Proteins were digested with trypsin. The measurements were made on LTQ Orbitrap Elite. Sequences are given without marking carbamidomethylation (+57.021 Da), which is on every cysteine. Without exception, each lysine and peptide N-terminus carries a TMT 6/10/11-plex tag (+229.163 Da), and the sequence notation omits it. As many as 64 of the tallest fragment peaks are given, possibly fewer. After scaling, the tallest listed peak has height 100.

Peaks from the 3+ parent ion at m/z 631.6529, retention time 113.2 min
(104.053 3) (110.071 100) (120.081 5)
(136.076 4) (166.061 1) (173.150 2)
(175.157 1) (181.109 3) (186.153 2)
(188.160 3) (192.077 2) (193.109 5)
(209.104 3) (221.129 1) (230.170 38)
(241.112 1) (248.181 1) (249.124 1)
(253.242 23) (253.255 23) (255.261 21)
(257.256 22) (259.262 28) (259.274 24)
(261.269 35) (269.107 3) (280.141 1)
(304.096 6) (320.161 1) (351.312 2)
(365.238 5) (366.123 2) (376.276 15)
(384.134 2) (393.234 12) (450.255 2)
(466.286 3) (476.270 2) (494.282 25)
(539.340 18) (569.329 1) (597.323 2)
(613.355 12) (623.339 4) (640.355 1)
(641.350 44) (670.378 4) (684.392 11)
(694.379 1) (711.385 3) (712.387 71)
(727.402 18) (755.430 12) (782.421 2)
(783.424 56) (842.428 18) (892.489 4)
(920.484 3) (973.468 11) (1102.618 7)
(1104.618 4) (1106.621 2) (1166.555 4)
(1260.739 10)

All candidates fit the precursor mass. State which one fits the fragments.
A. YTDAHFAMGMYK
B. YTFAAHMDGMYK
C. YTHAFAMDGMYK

Select B (YTFAAHMDGMYK). Matched b and y ions by option: 7 for A, 13 for B and 10 for C.

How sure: 99%
Ions assigned:
376.276,y1 +K
539.340,y2 +Y
670.378,y3 +M
727.402,y4 +G
842.428,y5 +D
973.468,y6 +M
393.234,b1 +Y
494.282,b2 +T
641.350,b3 +F
712.387,b4 +A
783.424,b5 +A
920.484,b6 +H
1166.555,b8 +MD
476.270,b2-H2O
623.339,b3-H2O
694.379,b4-H2O
365.238,a1
466.286,a2
613.355,a3
684.392,a4
755.430,a5
892.489,a6
181.109,internal-AH-CO
209.104,internal-AH
221.129,internal-TF-CO
241.112,internal-HM-CO
249.124,internal-TF
269.107,internal-HM
280.141,internal-AAH
304.096,internal-MDG
320.161,internal-TFA
384.134,internal-HMD
104.053,M immonium
110.071,H immonium
120.081,F immonium
136.076,Y immonium
230.170,tag ion